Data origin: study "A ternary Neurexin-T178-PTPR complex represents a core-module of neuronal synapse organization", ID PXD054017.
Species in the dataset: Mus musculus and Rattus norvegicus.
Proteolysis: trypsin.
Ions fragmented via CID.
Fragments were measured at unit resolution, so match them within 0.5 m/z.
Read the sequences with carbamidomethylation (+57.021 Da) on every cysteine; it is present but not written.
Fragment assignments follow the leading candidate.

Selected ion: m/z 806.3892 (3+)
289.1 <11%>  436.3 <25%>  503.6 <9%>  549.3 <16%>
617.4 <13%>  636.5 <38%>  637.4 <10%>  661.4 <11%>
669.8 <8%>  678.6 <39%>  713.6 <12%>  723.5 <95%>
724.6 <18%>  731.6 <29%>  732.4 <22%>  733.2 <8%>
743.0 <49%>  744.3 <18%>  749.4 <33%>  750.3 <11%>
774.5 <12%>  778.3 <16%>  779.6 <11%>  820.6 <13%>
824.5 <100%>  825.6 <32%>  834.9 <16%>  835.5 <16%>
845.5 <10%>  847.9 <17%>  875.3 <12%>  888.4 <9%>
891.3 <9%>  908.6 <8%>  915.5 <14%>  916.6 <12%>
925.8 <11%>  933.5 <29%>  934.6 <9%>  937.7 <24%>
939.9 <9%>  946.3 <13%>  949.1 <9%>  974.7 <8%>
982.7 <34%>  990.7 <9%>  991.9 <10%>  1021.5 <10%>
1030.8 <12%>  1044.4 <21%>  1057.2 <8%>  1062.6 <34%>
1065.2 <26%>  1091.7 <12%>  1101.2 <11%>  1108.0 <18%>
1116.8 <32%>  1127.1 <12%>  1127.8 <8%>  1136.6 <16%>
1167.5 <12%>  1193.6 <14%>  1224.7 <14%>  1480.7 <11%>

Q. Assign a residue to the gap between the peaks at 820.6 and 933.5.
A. A residue mass of 113.1, that of leucine or isoleucine (L/I), matches the observed gap of 112.9.

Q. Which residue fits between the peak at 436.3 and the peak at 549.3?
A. The gap amounts to 113.0; the matching residue is leucine or isoleucine (L/I) at residue mass 113.1.

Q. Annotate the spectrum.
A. y3 at 289.1; y4 at 436.3; y5 at 549.3; y6 at 636.5; y6 iso1 at 637.4; y13++ at 678.6; y7 at 723.5; y7 iso1 at 724.6; y14++ at 743.0; b7 at 749.4; b7 iso1 at 750.3; b8 at 820.6; y8 at 824.5; y8 iso1 at 825.6; y16++ at 834.9; b16++ at 847.9; b9-H2O at 915.5; b9 at 933.5; b9 iso1 at 934.6; y9 at 937.7; y18++ at 949.1; b19-H2O++ at 982.7; b19++ at 991.9; y19++ at 1030.8; b10 at 1062.6; b20++ at 1065.2; b21-H2O++ at 1091.7; y21++ at 1116.8; b22-H2O++ at 1127.1; y11 at 1167.5; b11 at 1193.6; y12 at 1224.7; b14 at 1480.7

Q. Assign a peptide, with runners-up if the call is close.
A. GQTAYDIALEMGDDLTSSLFAAK
Estimated probability: 99%